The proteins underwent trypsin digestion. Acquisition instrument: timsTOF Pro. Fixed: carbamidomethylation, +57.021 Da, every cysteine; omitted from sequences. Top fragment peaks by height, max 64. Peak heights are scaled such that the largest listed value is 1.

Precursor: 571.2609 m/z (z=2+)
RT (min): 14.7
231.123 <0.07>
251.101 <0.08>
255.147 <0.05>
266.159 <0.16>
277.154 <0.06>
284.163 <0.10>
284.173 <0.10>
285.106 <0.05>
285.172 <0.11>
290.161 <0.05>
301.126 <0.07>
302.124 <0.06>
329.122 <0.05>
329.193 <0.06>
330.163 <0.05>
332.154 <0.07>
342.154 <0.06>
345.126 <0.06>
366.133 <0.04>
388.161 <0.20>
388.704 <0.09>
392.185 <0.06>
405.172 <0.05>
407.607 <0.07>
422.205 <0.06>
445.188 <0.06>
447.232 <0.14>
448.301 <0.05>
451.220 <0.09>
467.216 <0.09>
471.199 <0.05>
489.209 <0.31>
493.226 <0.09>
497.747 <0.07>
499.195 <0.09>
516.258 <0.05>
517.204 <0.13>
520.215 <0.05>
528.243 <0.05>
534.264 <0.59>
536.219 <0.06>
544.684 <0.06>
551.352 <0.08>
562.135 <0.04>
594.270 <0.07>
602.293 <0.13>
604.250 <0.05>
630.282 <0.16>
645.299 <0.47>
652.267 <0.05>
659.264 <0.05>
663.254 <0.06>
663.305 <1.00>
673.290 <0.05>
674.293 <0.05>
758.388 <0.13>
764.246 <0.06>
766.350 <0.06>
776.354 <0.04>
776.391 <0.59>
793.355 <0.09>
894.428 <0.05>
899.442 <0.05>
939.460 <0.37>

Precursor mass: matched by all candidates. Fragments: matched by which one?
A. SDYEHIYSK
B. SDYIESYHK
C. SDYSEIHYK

B (SDYIESYHK). Matched b and y ions by option: 4 for A, 9 for B and 5 for C.

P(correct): 0.99
Peak annotations:
| m/z | ion |
|---|---|
| 251.101 | internal SY |
| 266.159 | y2-H2O+ |
| 277.154 | internal YI |
| 284.173 | y2+ |
| 301.126 | internal YH |
| 330.163 | internal IES |
| 332.154 | y5++ |
| 366.133 | b3+ |
| 388.161 | internal SYH |
| 388.704 | y6++ |
| 447.232 | y3+ |
| 489.209 | b8-H2O++ |
| 493.226 | internal YIES |
| 516.258 | y4-H2O+ |
| 517.204 | internal ESYH |
| 534.264 | y4+ |
| 645.299 | y5-H2O+ |
| 663.305 | y5+ |
| 758.388 | y6-H2O+ |
| 776.391 | y6+ |
| 939.460 | y7+ |